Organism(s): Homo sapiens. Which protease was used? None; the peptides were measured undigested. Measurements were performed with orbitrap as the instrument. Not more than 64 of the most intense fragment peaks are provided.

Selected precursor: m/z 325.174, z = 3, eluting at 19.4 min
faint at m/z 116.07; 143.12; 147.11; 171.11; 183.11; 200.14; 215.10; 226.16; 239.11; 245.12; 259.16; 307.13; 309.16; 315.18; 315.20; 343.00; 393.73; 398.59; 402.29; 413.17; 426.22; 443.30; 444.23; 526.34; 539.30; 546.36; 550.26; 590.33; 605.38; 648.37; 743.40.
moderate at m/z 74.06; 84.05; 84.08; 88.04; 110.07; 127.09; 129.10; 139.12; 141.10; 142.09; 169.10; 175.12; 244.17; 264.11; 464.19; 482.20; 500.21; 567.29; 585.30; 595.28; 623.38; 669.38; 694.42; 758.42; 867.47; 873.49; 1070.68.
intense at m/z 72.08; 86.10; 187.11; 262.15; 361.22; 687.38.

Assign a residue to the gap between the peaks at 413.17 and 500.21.
The distance between the peaks is 87.04, which fits the residue mass of serine (S), 87.03.

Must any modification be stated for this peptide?
No, none to report.

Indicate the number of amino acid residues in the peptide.
It contains 9 residues.

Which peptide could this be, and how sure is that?
STHSSLVSR
ID confidence: 99%

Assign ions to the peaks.
y1	175.12
y2	262.15
y3	361.22
y6	648.37
b4	413.17
b5	500.21
y2-NH3	245.12
b5-H2O	482.20
b6-H2O	595.28
Imm-V	72.08
Imm-T	74.06
Imm-L/I	86.10
Imm-H	110.07